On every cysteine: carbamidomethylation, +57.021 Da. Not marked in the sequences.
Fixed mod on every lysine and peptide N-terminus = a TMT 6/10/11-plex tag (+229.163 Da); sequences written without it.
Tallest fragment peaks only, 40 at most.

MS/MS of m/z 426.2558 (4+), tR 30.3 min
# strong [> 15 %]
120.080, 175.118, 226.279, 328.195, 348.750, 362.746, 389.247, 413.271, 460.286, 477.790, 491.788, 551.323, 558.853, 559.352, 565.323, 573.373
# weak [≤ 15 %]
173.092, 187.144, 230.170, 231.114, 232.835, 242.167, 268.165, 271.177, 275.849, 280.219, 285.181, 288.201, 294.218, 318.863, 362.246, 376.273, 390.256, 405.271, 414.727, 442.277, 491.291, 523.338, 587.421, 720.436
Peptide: KHEEFIATIR
Match confidence: 0.99
Other contenders: none close
Formula: C72[13C]8H130N18[15N]2O20
Monoisotopic mass: 1700.9979 Da
Intensity explained: 64%
Backbone bonds with an ion: 9 of 9
Protein: Zinc finger C2HC domain-containing protein 1A (ZC2HC1A, Q96GY0)
Residues: 83-92
Organism: Homo sapiens
Residues the ladder does not order: none
Fragment ions: b4^2 = 491.788, F immonium = 120.080, y4 = 460.286, b2^2 = 362.746, y1 = 175.118, b4^3 = 328.195, b5^2 = 565.323, y3 = 389.247, y5 = 573.373, intact tag = 230.170, b1^2 = 294.218, b3^3 = 285.181, y2-NH3 = 271.177, y4-H2O = 442.277, b1 = 587.421, y6 = 720.436, b2^3 = 242.167, y2 = 288.201, int AT = 173.092

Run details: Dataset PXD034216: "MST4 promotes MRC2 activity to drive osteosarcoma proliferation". Sample species: Homo sapiens. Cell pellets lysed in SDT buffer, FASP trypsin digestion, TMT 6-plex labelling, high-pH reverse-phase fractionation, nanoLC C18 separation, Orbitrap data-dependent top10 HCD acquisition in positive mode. Experimental condition: strain: SaOS-2; material: osteosarcoma cells; tmt mix: MST4 overexpression and empty vector control, three replicates each. The digestion used trypsin. For these measurements the instrument was Orbitrap Fusion and fragmentation was done by HCD.